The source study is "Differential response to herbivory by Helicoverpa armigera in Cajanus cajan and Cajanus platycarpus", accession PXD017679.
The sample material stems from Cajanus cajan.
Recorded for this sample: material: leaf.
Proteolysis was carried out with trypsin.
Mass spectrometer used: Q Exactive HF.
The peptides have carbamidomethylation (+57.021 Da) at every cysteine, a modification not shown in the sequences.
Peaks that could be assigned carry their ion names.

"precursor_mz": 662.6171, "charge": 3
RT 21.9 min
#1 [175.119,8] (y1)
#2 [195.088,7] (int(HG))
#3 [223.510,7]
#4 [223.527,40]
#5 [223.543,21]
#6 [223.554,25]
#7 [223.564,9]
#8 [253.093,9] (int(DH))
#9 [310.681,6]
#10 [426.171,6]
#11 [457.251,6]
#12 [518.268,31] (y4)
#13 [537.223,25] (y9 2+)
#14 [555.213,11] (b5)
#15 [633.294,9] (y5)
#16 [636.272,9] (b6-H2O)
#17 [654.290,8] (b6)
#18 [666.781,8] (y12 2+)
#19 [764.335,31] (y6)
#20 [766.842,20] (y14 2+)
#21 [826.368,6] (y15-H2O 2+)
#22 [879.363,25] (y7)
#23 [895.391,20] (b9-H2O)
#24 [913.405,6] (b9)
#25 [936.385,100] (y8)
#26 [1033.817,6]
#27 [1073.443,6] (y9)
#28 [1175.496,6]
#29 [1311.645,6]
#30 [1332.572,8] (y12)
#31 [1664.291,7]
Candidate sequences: {"SNDHTVSATHGDMDQNTR": "99%"}
Modified residues: none
Monoisotopic mass: 1984.8293 Da
Error: +0.1 ppm
Intensity explained: 70%
Bond coverage: 10 of 17
Observed mass: 1984.829 Da
Order not fixed by the main ion series: S1-H4, S7-T9, Q15-T17